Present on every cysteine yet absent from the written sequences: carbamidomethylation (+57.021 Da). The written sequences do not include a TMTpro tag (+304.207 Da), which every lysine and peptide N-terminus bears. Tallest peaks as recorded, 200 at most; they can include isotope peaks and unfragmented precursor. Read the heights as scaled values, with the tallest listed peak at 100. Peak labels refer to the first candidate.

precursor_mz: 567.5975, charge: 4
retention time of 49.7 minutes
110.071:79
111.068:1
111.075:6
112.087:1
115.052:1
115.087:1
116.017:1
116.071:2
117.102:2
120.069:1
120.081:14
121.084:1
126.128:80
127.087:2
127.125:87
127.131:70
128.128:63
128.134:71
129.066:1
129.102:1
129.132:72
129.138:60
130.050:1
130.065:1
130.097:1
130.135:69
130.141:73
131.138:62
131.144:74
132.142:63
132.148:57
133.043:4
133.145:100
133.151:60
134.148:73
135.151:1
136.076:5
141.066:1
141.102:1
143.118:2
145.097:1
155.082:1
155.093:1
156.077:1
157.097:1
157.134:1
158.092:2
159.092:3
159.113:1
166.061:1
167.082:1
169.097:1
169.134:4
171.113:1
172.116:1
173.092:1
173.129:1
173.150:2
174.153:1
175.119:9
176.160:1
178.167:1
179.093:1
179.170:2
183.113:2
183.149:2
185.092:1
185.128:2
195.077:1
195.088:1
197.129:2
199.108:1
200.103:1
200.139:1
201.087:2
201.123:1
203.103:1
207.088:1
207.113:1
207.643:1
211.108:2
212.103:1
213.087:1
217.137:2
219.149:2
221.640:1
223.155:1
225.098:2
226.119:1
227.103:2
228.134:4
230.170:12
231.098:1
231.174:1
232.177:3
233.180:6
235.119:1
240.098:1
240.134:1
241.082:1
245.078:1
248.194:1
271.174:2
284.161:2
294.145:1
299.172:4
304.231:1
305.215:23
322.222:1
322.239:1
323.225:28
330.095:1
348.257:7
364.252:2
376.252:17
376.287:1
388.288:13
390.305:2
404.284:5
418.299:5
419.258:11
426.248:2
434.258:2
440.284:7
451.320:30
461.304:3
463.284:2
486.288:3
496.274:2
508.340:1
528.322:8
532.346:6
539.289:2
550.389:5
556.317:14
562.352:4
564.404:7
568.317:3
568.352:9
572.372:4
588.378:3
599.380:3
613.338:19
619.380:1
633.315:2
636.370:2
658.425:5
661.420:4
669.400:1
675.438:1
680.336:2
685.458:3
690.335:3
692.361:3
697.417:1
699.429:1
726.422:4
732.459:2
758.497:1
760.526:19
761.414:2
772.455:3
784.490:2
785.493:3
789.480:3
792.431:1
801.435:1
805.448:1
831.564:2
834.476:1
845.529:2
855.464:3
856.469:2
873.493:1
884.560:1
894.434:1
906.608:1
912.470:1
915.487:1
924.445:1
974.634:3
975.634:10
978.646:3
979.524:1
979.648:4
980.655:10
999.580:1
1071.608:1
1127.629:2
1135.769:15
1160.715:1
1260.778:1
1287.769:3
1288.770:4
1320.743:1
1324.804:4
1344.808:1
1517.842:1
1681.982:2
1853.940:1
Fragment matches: immonium H = 110.071 | immonium H 13C = 111.075 | immonium F = 120.081 | immonium F 13C = 121.084 | reporter = 126.128 | reporter = 127.125 | reporter = 127.131 | reporter = 128.128 | reporter = 128.134 | reporter = 129.132 | reporter = 129.138 | reporter = 130.135 | reporter = 130.141 | reporter = 131.138 | reporter = 131.144 | reporter = 132.142 | reporter = 132.148 | reporter = 133.145 | reporter = 133.151 | reporter = 134.148 | reporter = 135.151 | int(PVS) = 284.161 | intact tag = 305.215 | b1 = 419.258 | y1 = 451.320 | a2 = 528.322 | b2-NH3 = 539.289 | y2 = 550.389 | b2 = 556.317 | b3 = 613.338 | int(LEK) = 675.438 | b4 = 726.422 | int(GLEK) = 732.459 | y4 = 784.490 | b5 = 855.464 | b5 13C = 856.469 | b6 = 1287.769 | b6 13C = 1288.770
Proposed sequence: NHGLEKPVSFVK
Confidence in the match: 0.99
Mods: only the fixed ones
Molecular formula: C86[13C]21H174N20[15N]6O26
Monoisotopic mass: 2266.3619 Da
Precursor error: -0.5 ppm
Share of listed intensity explained: 76%
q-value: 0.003

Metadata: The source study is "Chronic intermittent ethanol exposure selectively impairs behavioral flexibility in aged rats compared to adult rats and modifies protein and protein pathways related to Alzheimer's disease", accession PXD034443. The sample was sourced from Rattus norvegicus. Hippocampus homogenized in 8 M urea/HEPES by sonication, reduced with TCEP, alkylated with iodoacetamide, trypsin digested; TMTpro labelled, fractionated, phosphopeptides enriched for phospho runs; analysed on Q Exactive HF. Sample details: material: hippocampus; time: young adult (8 weeks old at start); tmt mix: ethanol gavage and water gavage rats; fraction: 14. Proteins were digested with trypsin. The mass spectrometer used for acquisition was Q Exactive HF.